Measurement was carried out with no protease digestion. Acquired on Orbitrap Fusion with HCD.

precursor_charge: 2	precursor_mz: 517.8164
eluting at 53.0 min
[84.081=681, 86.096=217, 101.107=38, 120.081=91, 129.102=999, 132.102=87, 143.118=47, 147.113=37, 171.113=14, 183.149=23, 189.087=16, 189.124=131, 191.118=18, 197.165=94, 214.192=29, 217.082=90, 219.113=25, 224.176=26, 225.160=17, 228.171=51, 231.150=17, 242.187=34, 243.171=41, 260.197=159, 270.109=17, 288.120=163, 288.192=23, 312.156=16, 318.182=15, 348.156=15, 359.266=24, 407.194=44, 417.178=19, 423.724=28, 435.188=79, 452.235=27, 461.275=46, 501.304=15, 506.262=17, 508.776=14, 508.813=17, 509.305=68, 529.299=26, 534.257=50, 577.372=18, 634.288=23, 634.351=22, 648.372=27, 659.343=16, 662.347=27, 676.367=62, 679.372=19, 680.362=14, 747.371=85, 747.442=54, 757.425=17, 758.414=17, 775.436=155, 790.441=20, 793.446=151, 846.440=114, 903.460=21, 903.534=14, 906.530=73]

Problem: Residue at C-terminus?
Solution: L/I, that is, leucine or isoleucine.

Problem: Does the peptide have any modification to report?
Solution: No, none.

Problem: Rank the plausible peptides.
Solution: KISEAFVKI, very high, 99%

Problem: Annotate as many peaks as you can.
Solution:
m/z 84.08: imm(K-17)
m/z 86.10: imm(L/I)
m/z 101.11: a1
m/z 120.08: imm(F)
m/z 132.10: y1
m/z 214.19: a2
m/z 224.18: b2-18
m/z 225.16: b2-17
m/z 242.19: b2
m/z 243.17: y2-17
m/z 260.20: y2
m/z 270.11: int(SEA-18)
m/z 288.12: int(SEA)
m/z 318.18: int(AFV)
m/z 348.16: int(EAF)
m/z 359.27: y3
m/z 435.19: int(SEAF)
m/z 501.30: a5
m/z 508.81: parent-18^2
m/z 509.31: parent-17^2
m/z 529.30: b5
m/z 577.37: y5
m/z 648.37: a6
m/z 659.34: b6-17
m/z 676.37: b6
m/z 747.44: a7
m/z 757.43: b7-18
m/z 758.41: b7-17
m/z 775.44: b7
m/z 793.45: y7
m/z 903.53: b8
m/z 906.53: y8
Looks chimeric with: KM(ox)QETLVGL (2+, m/z 517.78): y2 189.12, y3 288.19, b5 634.29, b6 747.37, b7 846.44, b8 903.46